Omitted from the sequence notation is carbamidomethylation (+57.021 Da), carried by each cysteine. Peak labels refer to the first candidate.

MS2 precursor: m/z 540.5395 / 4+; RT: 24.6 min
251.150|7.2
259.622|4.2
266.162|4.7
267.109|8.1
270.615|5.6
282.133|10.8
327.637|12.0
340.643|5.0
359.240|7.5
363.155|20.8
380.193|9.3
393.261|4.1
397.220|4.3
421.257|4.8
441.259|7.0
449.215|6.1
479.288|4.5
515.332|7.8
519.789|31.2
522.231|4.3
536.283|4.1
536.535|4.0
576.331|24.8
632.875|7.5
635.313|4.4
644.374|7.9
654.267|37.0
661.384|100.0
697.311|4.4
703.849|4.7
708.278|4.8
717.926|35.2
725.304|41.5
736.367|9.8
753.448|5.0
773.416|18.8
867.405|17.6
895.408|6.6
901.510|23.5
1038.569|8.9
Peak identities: [(661.38, "y12++"), (725.30, "b6"), (654.27, "b5"), (717.93, "y13++"), (519.79, "y9++"), (576.33, "y10++"), (901.51, "y8"), (363.16, "b6++"), (773.42, "y7"), (327.64, "b5++"), (380.19, "b3"), (1038.57, "y9"), (267.11, "b2"), (644.37, "y6"), (515.33, "y5"), (632.88, "y11++"), (359.24, "y3"), (251.15, "internal LH"), (441.26, "y12+++"), (895.41, "b8"), (270.62, "b4++"), (753.45, "y14++"), (708.28, "b6-NH3"), (421.26, "internal GILH"), (266.16, "internal HK"), (697.31, "a6"), (536.28, "prec-NH3++++"), (536.54, "prec-NH3++++ isotope")]
Candidate: HELCNALGILHKEEGVALR (0.99)
Modified residues: only the fixed ones
Monoisotopic mass: 2158.1317 Da
Matched intensity: 85%
Cleavages seen: 14 of 18
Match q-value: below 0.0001
Protein: Alkyl hydroperoxide reductase C (ahpC, Q1DC07)
Location: 106-124
Taxon: Myxococcus xanthus
Precursor neutral mass: 2158.129 Da

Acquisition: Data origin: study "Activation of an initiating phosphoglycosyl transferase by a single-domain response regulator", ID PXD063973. Organism(s): Myxococcus xanthus DK 1622. Recorded for this sample: strain: DK1622 background; material: cells. For digestion, trypsin was used. Instrument: Orbitrap Exploris 480, HCD.